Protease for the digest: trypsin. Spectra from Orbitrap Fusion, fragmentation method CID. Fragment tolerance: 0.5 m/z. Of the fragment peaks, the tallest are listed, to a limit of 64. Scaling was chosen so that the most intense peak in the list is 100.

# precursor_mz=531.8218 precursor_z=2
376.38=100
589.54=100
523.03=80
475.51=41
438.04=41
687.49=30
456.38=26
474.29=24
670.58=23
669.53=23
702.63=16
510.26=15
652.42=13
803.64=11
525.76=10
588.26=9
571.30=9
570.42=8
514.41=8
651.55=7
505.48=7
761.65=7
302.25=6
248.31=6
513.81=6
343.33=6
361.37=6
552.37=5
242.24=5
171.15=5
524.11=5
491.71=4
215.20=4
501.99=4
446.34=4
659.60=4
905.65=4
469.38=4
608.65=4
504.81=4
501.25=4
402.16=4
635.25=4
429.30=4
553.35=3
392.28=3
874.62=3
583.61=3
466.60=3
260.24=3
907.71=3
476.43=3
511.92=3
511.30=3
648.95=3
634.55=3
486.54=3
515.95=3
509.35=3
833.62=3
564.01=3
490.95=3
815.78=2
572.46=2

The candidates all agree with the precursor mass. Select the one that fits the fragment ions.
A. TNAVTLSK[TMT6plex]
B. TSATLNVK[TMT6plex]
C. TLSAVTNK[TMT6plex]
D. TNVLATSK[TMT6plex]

Final answer: B, TSATLNVK[TMT6plex]. The matched b and y ions number 2 for A, 13 for B, 5 for C and 4 for D.

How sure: firm
Assigned peaks: y1 = 376.38, y3 = 589.54, precursor-H2O^2 = 523.03, y2 = 475.51, y6^2 = 438.04, b7 = 687.49, b5-H2O = 456.38, b5 = 474.29, b7-NH3 = 670.58, b7-H2O = 669.53, y4 = 702.63, y5 = 803.64, b6 = 588.26, b6-NH3 = 571.30, b6-H2O = 570.42, b4 = 361.37, b3-H2O = 242.24, b2-H2O = 171.15, a5 = 446.34, y6 = 874.62, b3 = 260.24, y2+i = 476.43